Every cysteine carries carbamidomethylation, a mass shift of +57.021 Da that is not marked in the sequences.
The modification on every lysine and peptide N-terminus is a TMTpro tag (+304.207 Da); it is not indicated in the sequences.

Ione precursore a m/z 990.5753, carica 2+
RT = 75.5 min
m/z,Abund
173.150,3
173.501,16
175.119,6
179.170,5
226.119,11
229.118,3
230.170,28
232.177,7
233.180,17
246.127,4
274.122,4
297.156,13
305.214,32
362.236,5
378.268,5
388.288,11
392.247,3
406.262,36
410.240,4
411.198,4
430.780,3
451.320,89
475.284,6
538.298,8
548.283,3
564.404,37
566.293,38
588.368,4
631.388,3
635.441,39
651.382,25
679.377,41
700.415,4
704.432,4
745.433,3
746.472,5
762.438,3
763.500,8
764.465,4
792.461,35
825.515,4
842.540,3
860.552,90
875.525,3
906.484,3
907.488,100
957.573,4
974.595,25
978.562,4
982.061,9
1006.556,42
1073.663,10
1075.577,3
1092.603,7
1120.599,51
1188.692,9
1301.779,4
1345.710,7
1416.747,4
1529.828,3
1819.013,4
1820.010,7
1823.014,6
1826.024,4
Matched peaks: y1 (451.32); y2 (564.40); y3 (635.44); y4 (763.50); y5 (860.55); y6 (974.60); y7 (1073.66); y8 (1188.69); y9 (1301.78); b1 (406.26); b2 (566.29); b3 (679.38); b4 (792.46); b5 (907.49); b6 (1006.56); b7 (1120.60); b9 (1345.71); b10 (1416.75); b11 (1529.83); y4-17 (746.47); y6-17 (957.57); b2-18 (548.28); a1 (378.27); a2 (538.30); a4 (764.47); a6 (978.56); a7 (1092.60); prec-17^2 (982.06); int PQ (226.12); int LD (229.12); int CI-28 (246.13); int CI (274.12); int PQA (297.16); int PQAL (410.24); int NPQA (411.20); cleaved tag (305.21)
Interpretation: TCILDVNPQALK 0.99
Elemental formula: C75[13C]14H152N18[15N]4O25S; Mass error: -0.5 ppm; Order taken from the database: none

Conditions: The sample analysed here came from Rattus norvegicus. Conditions of this sample: material: whole brain. The digestion used trypsin. MS2 spectra: HCD, acquired on Orbitrap Fusion.